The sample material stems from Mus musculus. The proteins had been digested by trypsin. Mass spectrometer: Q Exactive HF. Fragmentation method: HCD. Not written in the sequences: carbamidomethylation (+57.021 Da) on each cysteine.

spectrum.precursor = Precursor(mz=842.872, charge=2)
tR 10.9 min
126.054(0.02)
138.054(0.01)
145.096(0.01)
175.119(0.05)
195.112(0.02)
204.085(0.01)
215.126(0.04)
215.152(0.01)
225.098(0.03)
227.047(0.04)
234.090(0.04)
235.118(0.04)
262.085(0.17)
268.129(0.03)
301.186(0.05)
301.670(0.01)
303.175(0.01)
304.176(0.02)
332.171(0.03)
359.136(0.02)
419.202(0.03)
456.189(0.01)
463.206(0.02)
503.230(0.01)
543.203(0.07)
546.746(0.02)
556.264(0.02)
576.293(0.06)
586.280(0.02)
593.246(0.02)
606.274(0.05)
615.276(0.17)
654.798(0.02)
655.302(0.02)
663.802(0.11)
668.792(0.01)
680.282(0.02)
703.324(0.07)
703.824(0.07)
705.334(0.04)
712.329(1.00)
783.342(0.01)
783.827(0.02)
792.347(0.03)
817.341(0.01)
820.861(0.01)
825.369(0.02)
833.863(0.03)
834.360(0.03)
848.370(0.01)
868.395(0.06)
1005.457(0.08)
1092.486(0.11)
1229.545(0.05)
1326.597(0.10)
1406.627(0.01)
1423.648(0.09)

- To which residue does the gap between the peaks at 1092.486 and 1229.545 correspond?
  Subtraction gives 137.059, which matches the residue mass of histidine (H) (137.059).

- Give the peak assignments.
  * 712.33 = y11++
* 262.09 = b2
* 615.28 = y9++
* 663.80 = y10++
* 1092.49 = y8
* 1326.60 = y10
* 1423.65 = y11
* 1005.46 = y7
* 703.82 = y11-H2O++ M+1
* 703.32 = y11-H2O++
* 868.40 = y6
* 576.29 = y4
* 175.12 = y1
* 1229.55 = y9
* 606.27 = y9-H2O++
* 235.12 = int. PH
* 234.09 = a2
* 705.33 = y5
* 834.36 = precursor-NH3++
* 332.17 = int. PPH
* 792.35 = y12++
* 225.10 = int. HS
* 833.86 = precursor-H2O++
* 419.20 = int. PPHS
* 463.21 = y3
* 655.30 = y10-H2O++ M+1
* 195.11 = int. PP
* 654.80 = y10-H2O++
* 593.25 = b5
* 783.83 = y12-NH3++
* 680.28 = b6
* 546.75 = y8++
* 359.14 = b3
* 556.26 = int. PPHSH
* 303.18 = y2
* 817.34 = b7
* 503.23 = y7++
* 783.34 = y12-H2O++
* 456.19 = b4
* 1406.63 = y11-NH3

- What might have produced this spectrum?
  TCPPHSHYELCQR
P(correct): 99%

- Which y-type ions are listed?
  y1, y2, y3, y4, y5, y6, y7, y8, y9, y10, y11 and y12.

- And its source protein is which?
  Mucin-2 (Fcgbpl1, E9PVG8), residues 717 to 729.

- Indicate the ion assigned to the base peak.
  The signal at m/z 712.329 corresponds to y11++, namely the last 11 residues (PPHSHYELCQR), charge 2+.

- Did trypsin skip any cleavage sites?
  No.